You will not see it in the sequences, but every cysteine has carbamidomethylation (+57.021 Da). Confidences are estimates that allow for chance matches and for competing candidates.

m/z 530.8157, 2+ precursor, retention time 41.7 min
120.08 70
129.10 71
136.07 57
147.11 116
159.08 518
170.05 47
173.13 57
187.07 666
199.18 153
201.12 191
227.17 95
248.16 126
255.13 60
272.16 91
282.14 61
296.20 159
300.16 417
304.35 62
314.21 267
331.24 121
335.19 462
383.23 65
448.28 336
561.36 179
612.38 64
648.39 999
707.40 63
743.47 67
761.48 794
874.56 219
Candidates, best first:
#1 DALLSLLSTK 99%
Elemental formula: C47H85N11O16
Calculated monoisotopic mass: 1059.6176 Da
Error: -0.7 ppm
Explained intensity: 91%
Bonds covered: 8 of 9
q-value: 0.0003
Measured neutral mass: 1059.617 Da
Order not fixed by the main ion series: D1-A2
Fragment assignments:
120.08 70 n/a
129.10 71 y1-H2O
136.07 57 n/a
147.11 116 y1
159.08 518 a2
170.05 47 n/a
173.13 57 int(LS-CO)
187.07 666 b2
199.18 153 int(LL-CO)
201.12 191 int(LS)
227.17 95 int(LL)
248.16 126 y2
255.13 60 n/a
272.16 91 a3
282.14 61 b3-H2O
296.20 159 int(LLS-H2O)
300.16 417 b3
304.35 62 n/a
314.21 267 int(LLS)
331.24 121 n/a
335.19 462 y3
383.23 65 n/a
448.28 336 y4
561.36 179 y5
612.38 64 n/a
648.39 999 y6
707.40 63 n/a
743.47 67 y7-H2O
761.48 794 y7
874.56 219 y8

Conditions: Proteins were subjected to digestion with trypsin. Note that the data were acquired on Q Exactive HF with HCD fragmentation.